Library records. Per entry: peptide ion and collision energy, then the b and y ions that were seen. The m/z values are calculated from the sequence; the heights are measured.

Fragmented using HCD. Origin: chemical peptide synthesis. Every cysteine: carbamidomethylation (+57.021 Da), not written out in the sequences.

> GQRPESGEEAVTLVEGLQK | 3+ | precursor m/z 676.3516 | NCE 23
• mz 147.113; abundance 7; ann y1
• mz 275.171; abundance 8; ann y2
• mz 342.188; abundance 4; ann b3
• mz 388.255; abundance 4; ann y3
• mz 393.740; abundance 2; ann y7^2
• mz 421.194; abundance 4; ann b8^2
• mz 444.263; abundance 15; ann y8^2
• mz 445.277; abundance 33; ann y4
• mz 485.715; abundance 22; ann b9^2
• mz 493.798; abundance 5; ann y9^2
• mz 521.233; abundance 80; ann b10^2
• mz 568.284; abundance 2; ann b5
• mz 570.768; abundance 64; ann b11^2
• mz 574.320; abundance 39; ann y5
• mz 621.291; abundance 48; ann b12^2
• mz 655.316; abundance 4; ann b6
• mz 673.388; abundance 88; ann y6
• mz 677.833; abundance 21; ann b13^2
• mz 727.368; abundance 16; ann b14^2
• mz 786.472; abundance 42; ann y7
• mz 791.889; abundance 11; ann b15^2
• mz 820.400; abundance 5; ann b16^2
• mz 841.380; abundance 7; ann b8
• mz 876.942; abundance 4; ann b17^2
• mz 887.520; abundance 100; ann y8
• mz 940.971; abundance 5; ann b18^2
• mz 970.422; abundance 10; ann b9
• mz 986.588; abundance 19; ann y9
• mz 1041.460; abundance 30; ann b10
• mz 1057.625; abundance 5; ann y10
• mz 1140.528; abundance 14; ann b11
• mz 1241.576; abundance 4; ann b12

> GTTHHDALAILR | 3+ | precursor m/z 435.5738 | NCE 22
• mz 159.076; abundance 9; ann b2
• mz 175.119; abundance 5; ann y1
• mz 201.147; abundance 4; ann y3^2
• mz 236.666; abundance 5; ann y4^2
• mz 267.625; abundance 3; ann b5^2
• mz 288.203; abundance 19; ann y2
• mz 293.208; abundance 7; ann y5^2
• mz 325.138; abundance 22; ann b6^2
• mz 328.726; abundance 1; ann y6^2
• mz 360.657; abundance 68; ann b7^2
• mz 386.240; abundance 1; ann y7^2
• mz 397.183; abundance 1; ann b4
• mz 401.287; abundance 44; ann y3
• mz 417.199; abundance 50; ann b8^2
• mz 452.717; abundance 25; ann b9^2
• mz 454.769; abundance 9; ann y8^2
• mz 472.324; abundance 100; ann y4
• mz 509.259; abundance 2; ann b10^2
• mz 523.299; abundance 14; ann y9^2
• mz 534.242; abundance 3; ann b5
• mz 565.801; abundance 1; ann b11^2
• mz 573.823; abundance 36; ann y10^2
• mz 585.408; abundance 29; ann y5
• mz 624.346; abundance 1; ann y11^2
• mz 649.269; abundance 3; ann b6
• mz 656.445; abundance 10; ann y6
• mz 720.306; abundance 19; ann b7
• mz 771.472; abundance 4; ann y7
• mz 833.390; abundance 5; ann b8
• mz 904.427; abundance 3; ann b9
• mz 908.531; abundance 4; ann y8
• mz 1017.511; abundance 1; ann b10

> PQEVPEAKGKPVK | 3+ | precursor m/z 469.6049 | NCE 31
• mz 147.113; abundance 62; ann y1
• mz 226.119; abundance 59; ann b2
• mz 328.726; abundance 19; ann y6^2
• mz 355.161; abundance 35; ann b3
• mz 364.245; abundance 84; ann y7^2
• mz 454.230; abundance 90; ann b4
• mz 477.293; abundance 100; ann y9^2
• mz 528.350; abundance 61; ann y5
• mz 591.348; abundance 26; ann y11^2
• mz 655.377; abundance 48; ann y12^2
• mz 680.325; abundance 23; ann b6
• mz 953.578; abundance 73; ann y9

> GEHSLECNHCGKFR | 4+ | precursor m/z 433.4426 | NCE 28
• mz 175.119; abundance 10; ann y1
• mz 187.071; abundance 13; ann b2
• mz 322.187; abundance 23; ann y2
• mz 324.130; abundance 20; ann b3
• mz 360.160; abundance 30; ann y8^3
• mz 402.700; abundance 36; ann y6^2
• mz 411.162; abundance 13; ann b4
• mz 459.722; abundance 40; ann y7^2
• mz 469.880; abundance 17; ann y11^3
• mz 507.304; abundance 14; ann y4
• mz 515.566; abundance 74; ann y12^3
• mz 524.246; abundance 20; ann b5
• mz 539.737; abundance 100; ann y8^2
• mz 604.258; abundance 53; ann y9^2
• mz 653.289; abundance 15; ann b6
• mz 667.334; abundance 35; ann y5

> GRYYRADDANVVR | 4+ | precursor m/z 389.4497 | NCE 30
• mz 137.597; abundance 1; ann y2^2
• mz 175.119; abundance 28; ann y1
• mz 187.132; abundance 1; ann y3^2
• mz 214.130; abundance 1; ann b2
• mz 274.187; abundance 37; ann y2
• mz 294.812; abundance 1; ann b7^3
• mz 333.154; abundance 1; ann b8^3
• mz 348.682; abundance 3; ann b5^2
• mz 373.256; abundance 12; ann y3
• mz 377.193; abundance 1; ann b3
• mz 384.201; abundance 1; ann b6^2
• mz 441.714; abundance 20; ann b7^2
• mz 487.299; abundance 5; ann y4
• mz 499.228; abundance 100; ann b8^2
• mz 534.747; abundance 20; ann b9^2
• mz 540.257; abundance 1; ann b4
• mz 591.768; abundance 18; ann b10^2

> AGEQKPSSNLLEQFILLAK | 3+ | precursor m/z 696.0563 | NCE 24
• mz 129.066; abundance 6; ann b2
• mz 147.113; abundance 14; ann y1
• mz 218.150; abundance 29; ann y2
• mz 258.108; abundance 16; ann b3
• mz 279.205; abundance 1; ann y5^2
• mz 331.234; abundance 28; ann y3
• mz 352.739; abundance 1; ann y6^2
• mz 386.167; abundance 19; ann b4
• mz 393.193; abundance 1; ann b8^2
• mz 416.768; abundance 7; ann y7^2
• mz 444.318; abundance 33; ann y4
• mz 450.215; abundance 46; ann b9^2
• mz 481.289; abundance 8; ann y8^2
• mz 506.757; abundance 98; ann b10^2
• mz 514.262; abundance 19; ann b5
• mz 537.832; abundance 15; ann y9^2
• mz 557.402; abundance 26; ann y5
• mz 563.299; abundance 27; ann b11^2
• mz 594.374; abundance 4; ann y10^2
• mz 611.315; abundance 1; ann b6
• mz 627.820; abundance 20; ann b12^2
• mz 651.395; abundance 1; ann y11^2
• mz 691.849; abundance 16; ann b13^2
• mz 698.347; abundance 2; ann b7
• mz 704.471; abundance 42; ann y6
• mz 765.383; abundance 13; ann b14^2
• mz 785.379; abundance 3; ann b8
• mz 786.953; abundance 4; ann y14^2
• mz 821.925; abundance 8; ann b15^2
• mz 832.529; abundance 50; ann y7
• mz 851.001; abundance 5; ann y15^2
• mz 878.467; abundance 6; ann b16^2
• mz 899.422; abundance 31; ann b9
• mz 915.030; abundance 3; ann y16^2
• mz 935.009; abundance 2; ann b17^2
• mz 961.572; abundance 100; ann y8
• mz 970.528; abundance 2; ann b18^2
• mz 979.552; abundance 2; ann y17^2
• mz 1008.062; abundance 3; ann y18^2
• mz 1012.506; abundance 39; ann b10
• mz 1074.656; abundance 35; ann y9
• mz 1125.590; abundance 12; ann b11
• mz 1187.740; abundance 2; ann y10
• mz 1254.632; abundance 5; ann b12
• mz 1301.783; abundance 1; ann y11
• mz 1382.691; abundance 1; ann b13
• mz 1529.759; abundance 1; ann b14
• mz 1572.900; abundance 1; ann y14

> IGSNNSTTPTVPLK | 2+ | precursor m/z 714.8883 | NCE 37
• mz 147.113; abundance 28; ann y1
• mz 171.113; abundance 13; ann b2
• mz 258.145; abundance 7; ann b3
• mz 260.197; abundance 14; ann y2
• mz 357.250; abundance 100; ann y3
• mz 372.188; abundance 3; ann b4
• mz 456.318; abundance 7; ann y4
• mz 557.366; abundance 2; ann y5
• mz 573.263; abundance 2; ann b6
• mz 654.419; abundance 26; ann y6
• mz 755.466; abundance 9; ann y7
• mz 856.514; abundance 8; ann y8
• mz 943.546; abundance 7; ann y9
• mz 1057.589; abundance 5; ann y10
• mz 1171.632; abundance 3; ann y11
• mz 1315.685; abundance 2; ann y13

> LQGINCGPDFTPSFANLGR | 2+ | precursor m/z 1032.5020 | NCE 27
• mz 175.119; abundance 5; ann y1
• mz 232.140; abundance 16; ann y2
• mz 242.150; abundance 14; ann b2
• mz 299.171; abundance 24; ann b3
• mz 345.224; abundance 7; ann y3
• mz 412.255; abundance 9; ann b4
• mz 459.267; abundance 8; ann y4
• mz 526.298; abundance 4; ann b5
• mz 530.305; abundance 10; ann y5
• mz 661.330; abundance 5; ann y12^2
• mz 677.373; abundance 5; ann y6
• mz 686.329; abundance 6; ann b6
• mz 764.405; abundance 4; ann y7
• mz 769.856; abundance 5; ann y14^2
• mz 826.878; abundance 17; ann y15^2
• mz 861.458; abundance 100; ann y8
• mz 911.931; abundance 10; ann y17^2
• mz 955.430; abundance 4; ann b9
• mz 962.505; abundance 36; ann y9
• mz 1109.574; abundance 13; ann y10
• mz 1203.546; abundance 8; ann b11
• mz 1224.601; abundance 4; ann y11
• mz 1321.654; abundance 42; ann y12
• mz 1378.675; abundance 47; ann y13
• mz 1538.706; abundance 20; ann y14
• mz 1652.749; abundance 29; ann y15
• mz 1822.854; abundance 7; ann y17

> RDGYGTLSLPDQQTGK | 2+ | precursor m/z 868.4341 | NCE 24
• mz 147.113; abundance 11; ann y1
• mz 204.134; abundance 19; ann y2
• mz 272.135; abundance 12; ann b2
• mz 305.182; abundance 24; ann y3
• mz 433.241; abundance 9; ann y4
• mz 561.299; abundance 50; ann y5
• mz 763.373; abundance 14; ann b7
• mz 773.379; abundance 88; ann y7
• mz 850.405; abundance 47; ann b8
• mz 886.463; abundance 8; ann y8
• mz 963.489; abundance 100; ann b9
• mz 973.495; abundance 13; ann y9
• mz 1175.569; abundance 57; ann b11
• mz 1303.628; abundance 16; ann b12
• mz 1431.686; abundance 19; ann b13
• mz 1464.733; abundance 14; ann y14
• mz 1532.734; abundance 15; ann b14
• mz 1589.755; abundance 11; ann b15